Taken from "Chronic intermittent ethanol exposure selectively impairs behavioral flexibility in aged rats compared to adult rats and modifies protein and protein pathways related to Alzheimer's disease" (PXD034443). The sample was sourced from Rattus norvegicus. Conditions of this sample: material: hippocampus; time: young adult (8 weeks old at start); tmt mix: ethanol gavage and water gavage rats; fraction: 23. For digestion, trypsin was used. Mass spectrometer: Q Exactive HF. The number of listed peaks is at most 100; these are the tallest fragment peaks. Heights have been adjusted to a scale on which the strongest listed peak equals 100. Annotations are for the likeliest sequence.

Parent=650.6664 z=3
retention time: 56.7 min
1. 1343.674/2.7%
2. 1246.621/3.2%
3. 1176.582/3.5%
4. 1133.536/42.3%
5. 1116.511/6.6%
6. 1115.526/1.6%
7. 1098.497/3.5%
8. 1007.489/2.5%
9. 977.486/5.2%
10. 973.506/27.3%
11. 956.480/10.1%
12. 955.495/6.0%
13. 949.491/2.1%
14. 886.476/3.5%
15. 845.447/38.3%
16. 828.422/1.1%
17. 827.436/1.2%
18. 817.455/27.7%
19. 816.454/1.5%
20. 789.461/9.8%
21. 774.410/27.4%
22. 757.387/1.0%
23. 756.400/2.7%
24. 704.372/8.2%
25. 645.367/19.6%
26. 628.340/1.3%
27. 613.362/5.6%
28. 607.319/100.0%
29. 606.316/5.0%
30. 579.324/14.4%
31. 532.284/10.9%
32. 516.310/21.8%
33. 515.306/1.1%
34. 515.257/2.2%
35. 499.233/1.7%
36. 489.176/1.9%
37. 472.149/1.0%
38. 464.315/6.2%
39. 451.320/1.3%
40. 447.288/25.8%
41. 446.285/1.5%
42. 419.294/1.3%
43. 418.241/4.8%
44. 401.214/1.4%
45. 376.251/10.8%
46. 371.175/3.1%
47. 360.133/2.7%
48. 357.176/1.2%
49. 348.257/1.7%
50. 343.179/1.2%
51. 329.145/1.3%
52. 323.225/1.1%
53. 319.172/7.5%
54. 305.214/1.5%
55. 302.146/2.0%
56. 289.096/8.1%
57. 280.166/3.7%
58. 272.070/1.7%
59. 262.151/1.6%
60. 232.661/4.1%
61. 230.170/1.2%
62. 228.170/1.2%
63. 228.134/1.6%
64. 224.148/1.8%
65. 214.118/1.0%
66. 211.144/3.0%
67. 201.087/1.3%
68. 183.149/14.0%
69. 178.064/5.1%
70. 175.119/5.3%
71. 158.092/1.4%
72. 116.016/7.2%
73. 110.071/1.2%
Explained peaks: 175.119 -> y1+ +R, 262.151 -> y2+ +S, 319.172 -> y3+ +G, 418.241 -> y4+ +V, 532.284 -> y5+ +N, 645.367 -> y6+ +L, 774.410 -> y7+ +E, 845.447 -> y8+ +A, 973.506 -> y9+ +Q, 1133.536 -> y10+ +C[+57.0215], 1246.621 -> y11+ +L, 1343.674 -> y12+ +P, 376.251 -> b1+ +[+304.2071]-A, 447.288 -> b2+ +A, 607.319 -> b3+ +C[+57.0215], 704.372 -> b4+ +P, 817.455 -> b5+ +L, 977.486 -> b6+ +C[+57.0215], 1176.582 -> b8+ +QA, 158.092 -> y1-NH3+, 302.146 -> y3-NH3+, 401.214 -> y4-NH3+, 515.257 -> y5-NH3+, 628.340 -> y6-NH3+, 756.400 -> y7-H2O+, 757.387 -> y7-NH3+, 827.436 -> y8-H2O+, 828.422 -> y8-NH3+, 955.495 -> y9-H2O+, 956.480 -> y9-NH3+, 1115.526 -> y10-H2O+, 1116.511 -> y10-NH3+, 348.257 -> a1+, 419.294 -> a2+, 579.324 -> a3+, 789.461 -> a5+, 949.491 -> a6+, 183.149 -> int PL-CO, 201.087 -> int AE, 211.144 -> int PL, 214.118 -> int NV, 228.134 -> int LN, 289.096 -> int C[+57.0215]Q, 329.145 -> int QAE, 357.176 -> int ELN, 360.133 -> int C[+57.0215]QA, 371.175 -> int C[+57.0215]PL, 489.176 -> int C[+57.0215]QAE, 499.233 -> int PLC[+57.0215]Q, 305.214 -> intact tag
What it could be: {"[+304.2071]-AAC[+57.0215]PLC[+57.0215]QAELNVGSR": "99%"}
Chemical formula: C74[13C]7H137N23[15N]2O26S2; Theoretical neutral mass: 1948.9784 Da; Mass error: -0.5 ppm; Bonds covered: 14 of 14; Source protein: Protein bassoon (Bsn, O88778); Organism: Rattus norvegicus